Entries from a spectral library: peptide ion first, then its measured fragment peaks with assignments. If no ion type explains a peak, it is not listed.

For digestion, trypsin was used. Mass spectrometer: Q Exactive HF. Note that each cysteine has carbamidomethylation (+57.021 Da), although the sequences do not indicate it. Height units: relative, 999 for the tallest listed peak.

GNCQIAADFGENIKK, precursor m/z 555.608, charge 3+
	mass=120.081, height=705 <imm. F>
	mass=129.102, height=999 <y1-H2O>
	mass=133.043, height=179 <imm. C(cam)>
	mass=147.113, height=487 <y1>
	mass=172.071, height=161 <b2>
	mass=258.108, height=95 <int AAD>
	mass=275.207, height=81 <y2>
	mass=315.075, height=62 <b3-NH3>
	mass=332.102, height=90 <b3>
	mass=402.180, height=22 <int CQI>
	mass=418.238, height=140 <y7 2+>
	mass=443.133, height=36 <b4-NH3>
	mass=546.786, height=137 <y10 2+>
	mass=594.328, height=30 <y11-H2O 2+>
	mass=603.330, height=63 <y11 2+>
	mass=658.850, height=74 <y12-NH3 2+>
	mass=688.400, height=181 <y6>
	mass=795.387, height=28 <y14-H2O 2+>
	mass=835.466, height=140 <y7>
	mass=950.496, height=86 <y8>
	mass=1021.530, height=89 <y9>
	mass=1092.567, height=103 <y10>
Match probability: 0.99

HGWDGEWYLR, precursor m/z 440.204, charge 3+
	mass=102.055, height=681 <imm. E>
	mass=110.071, height=754 <imm. H>
	mass=136.076, height=943 <imm. Y>
	mass=159.092, height=999 <imm. W>
	mass=175.119, height=723 <y1>
	mass=195.087, height=314 <b2>
	mass=249.159, height=136 <int YL-CO>
	mass=271.176, height=91 <y2-NH3>
	mass=277.154, height=59 <int YL>
	mass=288.203, height=438 <y2>
	mass=302.113, height=21 <int WD>
	mass=310.663, height=173 <y4-NH3 2+>
	mass=319.176, height=23 <y4 2+>
	mass=322.155, height=44 <int WY-CO>
	mass=350.150, height=43 <int WY>
	mass=381.167, height=54 <b3>
	mass=434.239, height=47 <y3-NH3>
	mass=451.266, height=695 <y3>
	mass=478.180, height=19 <b4-H2O>
	mass=496.195, height=108 <b4>
	mass=525.219, height=27 <a5>
	mass=535.204, height=56 <b5-H2O>
	mass=553.215, height=219 <b5>
	mass=637.346, height=352 <y4>
	mass=654.262, height=58 <a6>
	mass=664.248, height=50 <b6-H2O>
	mass=682.257, height=226 <b6>
	mass=748.378, height=24 <y5-H2O>
	mass=868.336, height=17 <b7>
Match probability: 0.99

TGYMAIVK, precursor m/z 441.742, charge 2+
	mass=72.081, height=337 <imm. V>
	mass=84.081, height=177 <imm. K-NH3>
	mass=86.097, height=999 <imm. L/I>
	mass=129.102, height=247 <y1-H2O>
	mass=136.076, height=427 <imm. Y>
	mass=147.113, height=156 <y1>
	mass=246.181, height=58 <y2>
	mass=295.112, height=21 <int YM>
	mass=316.168, height=21 <int MAI>
	mass=322.140, height=19 <b3>
	mass=423.169, height=17 <int GYMA>
	mass=430.303, height=39 <y4>
	mass=561.342, height=26 <y5>
	mass=724.408, height=31 <y6>
	mass=781.425, height=20 <y7>
Match probability: 0.99

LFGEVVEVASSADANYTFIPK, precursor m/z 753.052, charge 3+
	mass=159.076, height=92 <int AS>
	mass=171.112, height=85 <int VA>
	mass=187.071, height=132 <int GE>
	mass=199.144, height=40 <int VV>
	mass=201.123, height=139 <int EV-CO>
	mass=226.154, height=145 <y2-H2O>
	mass=229.118, height=150 <int EV>
	mass=233.164, height=394 <a2>
	mass=244.165, height=999 <y2>
	mass=250.118, height=92 <int NY-CO>
	mass=261.160, height=205 <b2>
	mass=274.103, height=85 <int SAD>
	mass=278.113, height=37 <int NY>
	mass=286.139, height=122 <int GEV>
	mass=300.155, height=29 <int EVA>
	mass=318.181, height=42 <b3>
	mass=328.186, height=144 <int EVV>
	mass=334.139, height=161 <int FGE>
	mass=345.141, height=30 <int SADA>
	mass=357.249, height=142 <y3>
	mass=361.151, height=70 <int NYT-H2O>
	mass=379.161, height=29 <int NYT>
	mass=385.207, height=42 <int GEVV>
	mass=399.225, height=72 <int VEVA>
	mass=433.207, height=88 <int FGEV>
	mass=447.223, height=86 <b4>
	mass=504.318, height=37 <y4>
	mass=518.298, height=40 <a5>
	mass=546.291, height=120 <b5>
	mass=605.366, height=141 <y5>
	mass=645.359, height=126 <b6>
	mass=746.408, height=29 <a7>
	mass=768.428, height=115 <y6>
	mass=774.402, height=245 <b7>
	mass=855.460, height=26 <b8-H2O>
	mass=873.471, height=110 <b8>
	mass=882.470, height=152 <y7>
	mass=944.508, height=40 <b9>
	mass=953.506, height=88 <y8>
	mass=1068.533, height=158 <y9>
	mass=1122.555, height=25 <y10-NH3>
	mass=1139.564, height=94 <y10>
	mass=1226.601, height=79 <y11>
	mass=1227.601, height=101 <y11 isotope>
Match probability: 0.99